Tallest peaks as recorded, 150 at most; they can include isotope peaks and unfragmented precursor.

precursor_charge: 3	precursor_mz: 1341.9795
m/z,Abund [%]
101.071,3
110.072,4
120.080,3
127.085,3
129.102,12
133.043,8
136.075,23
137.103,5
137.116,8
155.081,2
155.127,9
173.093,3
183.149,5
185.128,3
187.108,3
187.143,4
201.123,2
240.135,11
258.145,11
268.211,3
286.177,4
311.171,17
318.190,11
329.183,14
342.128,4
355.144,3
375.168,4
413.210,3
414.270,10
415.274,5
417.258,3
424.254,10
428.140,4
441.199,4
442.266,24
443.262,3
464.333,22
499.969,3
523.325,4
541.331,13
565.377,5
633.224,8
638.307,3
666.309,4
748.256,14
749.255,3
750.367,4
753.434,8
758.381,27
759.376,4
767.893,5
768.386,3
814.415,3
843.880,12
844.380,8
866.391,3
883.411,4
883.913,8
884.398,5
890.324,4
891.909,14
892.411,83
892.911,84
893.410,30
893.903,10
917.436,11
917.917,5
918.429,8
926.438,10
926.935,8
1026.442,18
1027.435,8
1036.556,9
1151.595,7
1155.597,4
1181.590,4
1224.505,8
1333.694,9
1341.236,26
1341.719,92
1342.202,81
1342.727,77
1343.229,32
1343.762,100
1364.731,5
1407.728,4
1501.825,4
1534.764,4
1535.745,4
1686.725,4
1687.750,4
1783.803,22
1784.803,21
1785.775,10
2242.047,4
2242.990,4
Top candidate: GVTALVSDAIHNDLQDDSLYLPPC[Carbamidomethyl]YDDAAK[Label:13C(6)15N(2)]PEDVYK[Label:13C(6)15N(2)] (probable, 90%)
Modifications: carbamidomethylation on C24, a heavy SILAC label on K30 and a heavy SILAC label on K36
Elemental formula: C164[13C]12H267N39[15N]4O62S
Calculated mass: 4022.9066 Da
Error: +2.5 ppm
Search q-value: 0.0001
Species: Homo sapiens
Observed mass: 4022.917 Da
Residues the ladder does not order: G1-T3, S7-A9, I10-Q15, D16-S18, L19-L21, P23-D26, A28-K30, P31-D33
Annotation: y(15)++ isotope at 892.911 | y(15)++ at 892.411 | y(15)++ 2nd isotope at 893.410 | y(6)+ at 758.381 | b(5)+ at 442.266 | immonium Y at 136.075 | y(15)+ at 1783.803 | y(15)+ isotope at 1784.803 | b(4)-H2O+ at 311.171 | b(4)+ at 329.183 | int PPC[Carbamidomethyl]YDD at 748.256 | b(6)+ at 541.331 | a(2)+ at 129.102 | y(14)++ at 843.880 | b(18)-H2O++ at 917.436 | b(3)+ at 258.145 | y(2)+ at 318.190 | b(3)-H2O+ at 240.135 | b(18)++ at 926.438 | a(5)+ at 414.270 | b(5)-H2O+ at 424.254 | y(1)+ at 155.127 | y(9)+ at 1036.556 | y(1)-H2O+ at 137.116 | immonium C(cam) at 133.043 | y(14)++ isotope at 844.380 | y(15)-H2O++ isotope at 883.913 | b(18)++ isotope at 926.935 | y(10)+ at 1151.595 | a(5)+ isotope at 415.274 | b(18)-NH3++ at 917.917 | b(15)++ at 767.893 | b(6)-H2O+ at 523.325 | immonium H at 110.072 | b(15)+ at 1534.764 | int PED at 342.128 | int PEDV at 441.199 | y(15)-H2O++ at 883.411 | int TAL at 286.177 | y(19)-H2O+ at 2242.047 | int PPC[Carbamidomethyl] at 355.144 | int PPC[Carbamidomethyl]YDD isotope at 749.255 | int VS at 187.108 | y(3)+ at 417.258 | b(9)+ at 814.415 | int AL at 185.128 | immonium Q at 101.071 | int TA at 173.093 | int TA-H2O at 155.081 | int VT at 201.123

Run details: Sampled organism(s): Homo sapiens. Sample details: strain: HEK293T; material: nuclear extract pull-down; extract: mononucleosome pull-down, in-gel digest; bait: H2AK119ub1 mononucleosome and unmodified H2A mononucleosome mixed. The protein sample was treated with trypsin for digestion. Spectra were acquired by HCD fragmentation; the instrument was Q Exactive.